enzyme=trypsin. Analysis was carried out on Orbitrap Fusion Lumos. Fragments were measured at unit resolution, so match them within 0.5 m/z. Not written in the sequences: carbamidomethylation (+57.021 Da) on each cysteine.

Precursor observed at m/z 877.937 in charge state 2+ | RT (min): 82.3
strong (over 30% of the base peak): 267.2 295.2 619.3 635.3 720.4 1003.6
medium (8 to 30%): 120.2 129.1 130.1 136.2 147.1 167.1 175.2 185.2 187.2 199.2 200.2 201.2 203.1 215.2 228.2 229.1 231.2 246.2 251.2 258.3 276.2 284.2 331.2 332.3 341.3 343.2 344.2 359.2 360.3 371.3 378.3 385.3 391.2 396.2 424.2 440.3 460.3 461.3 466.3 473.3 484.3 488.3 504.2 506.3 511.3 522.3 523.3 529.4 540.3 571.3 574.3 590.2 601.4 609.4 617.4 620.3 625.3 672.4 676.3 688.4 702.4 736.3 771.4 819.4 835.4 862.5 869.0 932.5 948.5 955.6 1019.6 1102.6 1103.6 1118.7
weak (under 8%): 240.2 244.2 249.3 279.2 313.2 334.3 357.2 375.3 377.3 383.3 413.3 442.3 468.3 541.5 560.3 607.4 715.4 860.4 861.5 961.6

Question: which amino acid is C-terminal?
Lysine [K].

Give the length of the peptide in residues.
Length: 16 residues.

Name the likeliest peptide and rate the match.
M(+15.99)FTGSIVALVTPMDEK (almost certain)

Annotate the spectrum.
- 147.1: y1
- 276.2: y2
- 391.2: y3
- 619.3: y5
- 720.4: y6
- 819.4: y7
- 932.5: y8
- 1003.6: y9
- 1102.6: y10
- 295.2: b2
- 396.2: b3
- 540.3: b5
- 129.1: y1-H2O
- 504.2: y4-H2O
- 702.4: y6-H2O
- 378.3: b3-H2O
- 635.3: b6-H2O
- 1118.7: b11-H2O
- 267.2: a2
- 625.3: a6
- 522.3: y4 or b5-H2O
- 869.0: precursor-H2O++
- 620.3: y5 13C
- 1103.6: y10 13C

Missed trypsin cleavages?
No missed sites.

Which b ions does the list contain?
b2, b3 and b5.

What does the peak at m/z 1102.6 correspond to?
m/z 1102.6 is labelled y10, which refers to the last 10 residues (VALVTPMDEK), charge 1+.

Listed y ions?
y1, y2, y3, y5, y6, y7, y8, y9 and y10.